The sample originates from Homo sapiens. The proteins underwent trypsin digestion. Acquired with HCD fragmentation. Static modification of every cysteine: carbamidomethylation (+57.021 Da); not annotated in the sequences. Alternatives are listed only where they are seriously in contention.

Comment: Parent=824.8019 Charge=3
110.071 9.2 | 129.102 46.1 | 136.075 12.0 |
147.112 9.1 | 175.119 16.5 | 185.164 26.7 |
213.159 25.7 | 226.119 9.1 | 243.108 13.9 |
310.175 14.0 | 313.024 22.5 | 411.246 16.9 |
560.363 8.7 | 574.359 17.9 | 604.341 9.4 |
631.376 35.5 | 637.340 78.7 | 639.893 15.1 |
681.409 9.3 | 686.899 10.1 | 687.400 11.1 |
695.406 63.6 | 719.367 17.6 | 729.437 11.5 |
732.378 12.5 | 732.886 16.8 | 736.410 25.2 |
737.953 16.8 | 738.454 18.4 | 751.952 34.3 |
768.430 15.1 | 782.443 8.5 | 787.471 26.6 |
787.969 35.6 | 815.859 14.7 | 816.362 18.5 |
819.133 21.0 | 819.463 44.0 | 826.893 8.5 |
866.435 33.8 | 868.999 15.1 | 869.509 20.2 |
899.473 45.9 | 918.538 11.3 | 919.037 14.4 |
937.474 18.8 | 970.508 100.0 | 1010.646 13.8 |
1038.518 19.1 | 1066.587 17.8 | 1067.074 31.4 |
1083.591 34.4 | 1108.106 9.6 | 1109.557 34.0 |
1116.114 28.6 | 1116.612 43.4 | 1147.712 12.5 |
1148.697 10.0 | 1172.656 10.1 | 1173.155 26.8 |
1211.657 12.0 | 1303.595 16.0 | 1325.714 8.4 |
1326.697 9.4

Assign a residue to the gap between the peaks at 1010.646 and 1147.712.
A gap of 137.066 fits histidine (H), residue mass 137.059.

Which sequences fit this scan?
KLVTLRLWHNQIAYVPEHVR - 99%

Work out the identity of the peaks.
y8 at 970.508, y5 at 637.340, b11²⁺ at 695.406, y7 at 899.473, prec-NH3³⁺ M+1 at 819.463, y18²⁺ M+1 at 1116.612, b13²⁺ M+1 at 787.969, b10²⁺ at 631.376, y9 at 1083.591, b12²⁺ at 751.952, y18²⁺ at 1116.114, y19²⁺ M+1 at 1173.155, internal LV-CO at 185.164, b13²⁺ at 787.471, internal LV at 213.159, y6 at 736.410, prec-NH3³⁺ at 819.133, b9²⁺ at 574.359, y17²⁺ at 1066.587, y3 at 411.246, y1 at 175.119, b14²⁺ at 868.999, b15²⁺ M+1 at 919.037, internal NQ at 243.108, b8 at 1010.646, b9 at 1147.712, y10 at 1211.657, imm. Y at 136.075, b15²⁺ at 918.538, b11-NH3²⁺ M+1 at 687.400, y19²⁺ at 1172.656, b11-NH3²⁺ at 686.899, imm. H at 110.071, y11 at 1325.714

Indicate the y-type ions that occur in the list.
y1, y3, y5, y6, y7, y8, y9, y10, y11, y17, y18 and y19.